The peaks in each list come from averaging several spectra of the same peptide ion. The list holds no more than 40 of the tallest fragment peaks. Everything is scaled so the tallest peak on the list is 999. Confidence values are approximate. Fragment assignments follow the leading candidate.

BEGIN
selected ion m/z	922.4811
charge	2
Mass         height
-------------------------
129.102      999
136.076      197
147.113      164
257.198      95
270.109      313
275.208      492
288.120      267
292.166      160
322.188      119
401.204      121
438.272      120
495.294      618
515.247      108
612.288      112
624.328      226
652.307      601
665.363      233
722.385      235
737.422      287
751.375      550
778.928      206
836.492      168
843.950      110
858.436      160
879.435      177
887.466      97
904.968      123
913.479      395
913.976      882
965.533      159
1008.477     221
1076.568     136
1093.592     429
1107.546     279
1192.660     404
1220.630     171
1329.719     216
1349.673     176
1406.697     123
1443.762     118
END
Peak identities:
* 129.102 = y1-H2O
* 913.976 = parent-NH3^2+
* 495.294 = y4
* 652.307 = b6
* 751.375 = b7
* 275.208 = y2
* 1093.592 = y9
* 1192.660 = y10
* 913.479 = parent-H2O^2+
* 270.109 = b3-H2O
* 737.422 = y6
* 1107.546 = b10
* 288.120 = b3
* 722.385 = y12^2+
* 665.363 = y11^2+
* 1008.477 = b9
* 1329.719 = y11
* 778.928 = y13^2+
* 136.076 = imm. Y
* 879.435 = b8
* 1349.673 = b12
* 1220.630 = b11
* 836.492 = y7
* 147.113 = y1
* 292.166 = int YK
* 965.533 = y8
* 1076.568 = y9-NH3
* 1406.697 = b13
* 401.204 = b4
* 438.272 = y3
* 1443.762 = y12
* 515.247 = b5
* 257.198 = y2-H2O
Likeliest peptide: ASELNHVQEVLEGYKK
Assignment confidence: 0.99
Cleavages seen: 13 of 15

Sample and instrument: Sample source (organism): Homo sapiens. Tandem mass spectra were obtained by HCD.